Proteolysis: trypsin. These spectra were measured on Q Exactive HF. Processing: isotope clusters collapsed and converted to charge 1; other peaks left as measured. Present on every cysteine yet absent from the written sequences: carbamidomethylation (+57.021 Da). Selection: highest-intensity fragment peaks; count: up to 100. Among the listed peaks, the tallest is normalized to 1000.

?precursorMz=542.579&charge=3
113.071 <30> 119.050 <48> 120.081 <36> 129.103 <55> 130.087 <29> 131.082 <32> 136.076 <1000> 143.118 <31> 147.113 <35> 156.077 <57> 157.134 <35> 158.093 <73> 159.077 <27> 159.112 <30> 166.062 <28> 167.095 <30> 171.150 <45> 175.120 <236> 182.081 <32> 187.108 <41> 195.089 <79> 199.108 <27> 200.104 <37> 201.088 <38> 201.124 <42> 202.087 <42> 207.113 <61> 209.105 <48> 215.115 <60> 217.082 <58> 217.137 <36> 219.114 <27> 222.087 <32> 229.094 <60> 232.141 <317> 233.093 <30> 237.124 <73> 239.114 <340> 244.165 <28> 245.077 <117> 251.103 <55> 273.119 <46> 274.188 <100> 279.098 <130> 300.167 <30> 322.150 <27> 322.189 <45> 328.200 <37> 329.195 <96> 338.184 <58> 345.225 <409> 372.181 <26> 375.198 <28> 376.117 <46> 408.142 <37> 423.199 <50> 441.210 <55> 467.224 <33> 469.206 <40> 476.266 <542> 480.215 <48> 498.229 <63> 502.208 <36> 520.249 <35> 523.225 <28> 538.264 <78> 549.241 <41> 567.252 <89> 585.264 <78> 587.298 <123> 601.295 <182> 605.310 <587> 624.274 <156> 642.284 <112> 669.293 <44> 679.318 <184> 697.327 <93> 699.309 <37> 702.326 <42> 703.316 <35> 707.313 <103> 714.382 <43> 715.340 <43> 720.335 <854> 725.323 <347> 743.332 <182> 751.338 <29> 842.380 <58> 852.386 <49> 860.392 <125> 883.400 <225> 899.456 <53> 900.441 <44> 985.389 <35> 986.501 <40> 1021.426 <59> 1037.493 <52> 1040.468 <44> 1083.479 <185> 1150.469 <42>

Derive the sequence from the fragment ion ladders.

The 3+ precursor ion, m/z 542.579, has neutral mass 1624.715 Da.

Start at 19.018 (water plus a proton) and follow the y series from the C-terminus:
y1 175.120: +156.102 = R
y2 232.141: +57.021 = G
y3 345.225: +113.084 = L/I
y4 476.266: +131.041 = M
y5 605.310: +129.044 = E
y6 720.335: +115.025 = D
y7 883.400: +163.065 = Y
MH+ minus the last y ion: 742.32 = an open gap

b ions in order from the N-terminus, measured from a proton (1.007):
b2 239.114: +238.107 = a gap, perhaps H + T
b4 441.210: +202.096 = a gap, perhaps A + M, or T + T
b5 498.229: +57.019 = G
b6 585.264: +87.035 = S
b7 642.284: +57.020 = G
b8 743.332: +101.048 = T
b10 1021.426: +278.094 = a gap, perhaps D + Y, or F + M, or M + M(+15.99)
b11 1150.469: +129.043 = E

Putting the steps together: [gap 238.107][gap 202.096]GSGTYDEMLGR. This is not a full sequence. Each L may be isoleucine.

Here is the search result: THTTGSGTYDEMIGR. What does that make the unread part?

TH weighs 238.107, for the gap of 238.107.
TT weighs 202.095, for the gap of 202.096.
The whole peptide comes to 1624.715 Da, against 1624.715 measured.

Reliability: 99%
Assignments:
131.082,internal TG-CO
136.076,Imm-Y
158.093,y1-NH3
159.077,internal TG
175.120,y1
215.115,y2-NH3
217.082,internal DE-CO
232.141,y2
239.114,b2
245.077,internal DE
251.103,internal YD-CO
279.098,internal YD
322.150,b3-H2O
328.200,y3-NH3
345.225,y3
376.117,internal DEM
408.142,internal YDE
423.199,b4-H2O
441.210,b4
476.266,y4
498.229,b5
502.208,b10-H2O²⁺
567.252,b6-H2O
585.264,b6
587.298,y5-H2O
605.310,y5
624.274,b7-H2O
642.284,b7
702.326,y6-H2O
703.316,y6-NH3
715.340,a8
720.335,y6
725.323,b8-H2O
743.332,b8
883.400,y7
1021.426,b10
1150.469,b11